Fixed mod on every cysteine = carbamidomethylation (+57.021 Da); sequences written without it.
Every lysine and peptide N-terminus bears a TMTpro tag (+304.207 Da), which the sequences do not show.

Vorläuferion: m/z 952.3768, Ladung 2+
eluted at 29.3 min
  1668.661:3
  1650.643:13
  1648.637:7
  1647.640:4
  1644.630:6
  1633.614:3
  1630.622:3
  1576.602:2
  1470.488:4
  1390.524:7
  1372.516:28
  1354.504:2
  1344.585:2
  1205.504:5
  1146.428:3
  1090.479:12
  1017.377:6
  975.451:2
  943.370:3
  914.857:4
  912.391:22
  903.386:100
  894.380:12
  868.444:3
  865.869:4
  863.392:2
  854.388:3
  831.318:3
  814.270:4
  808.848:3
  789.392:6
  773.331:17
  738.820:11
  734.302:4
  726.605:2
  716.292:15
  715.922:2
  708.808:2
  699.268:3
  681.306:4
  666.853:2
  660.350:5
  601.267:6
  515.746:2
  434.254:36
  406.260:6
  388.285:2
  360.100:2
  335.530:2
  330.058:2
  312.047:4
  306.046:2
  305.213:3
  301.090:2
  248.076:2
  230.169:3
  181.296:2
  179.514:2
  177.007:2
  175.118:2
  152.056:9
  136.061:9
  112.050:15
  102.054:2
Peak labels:
immonium E 102.054
tag ion 305.213
int(EDD) 360.100
a1 406.260
b1 434.254
y6-H3PO4 601.267
b3 660.350
b9++ 681.306
y7-H3PO4 716.292
b10++ 738.820
b11-H3PO4++ 773.331
b4 789.392
b12-H3PO4++ 808.848
y7 814.270
y8-H3PO4 831.318
b13-H3PO4++ 865.869
parent-H3PO4++ 903.386
b13++ 914.857
parent-H2O++ 943.370
b6 975.451
y10-H3PO4 1017.377
b7 1090.479
y11-H3PO4 1146.428
b8 1205.504
b9-NH3 1344.585
y13-H3PO4 1372.516
y13 1470.488
Call: EPEEGEDDRDS(+79.97)ANG [secure, 99%]
Elemental formula: C65[13C]7H112N19[15N]2O37P
Calculated monoisotopic mass: 1902.7441 Da
Precursor error: -2.7 ppm
Share of listed intensity explained: 64%
Bond coverage: 9 of 13
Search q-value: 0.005
Termini: one end was not made by the enzyme
Order taken from the database: P2-E3, G5-E6, S11-N13

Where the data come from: Recorded for this sample: fraction: 1. Proteolysis was carried out with trypsin. Fragmentation | HCD.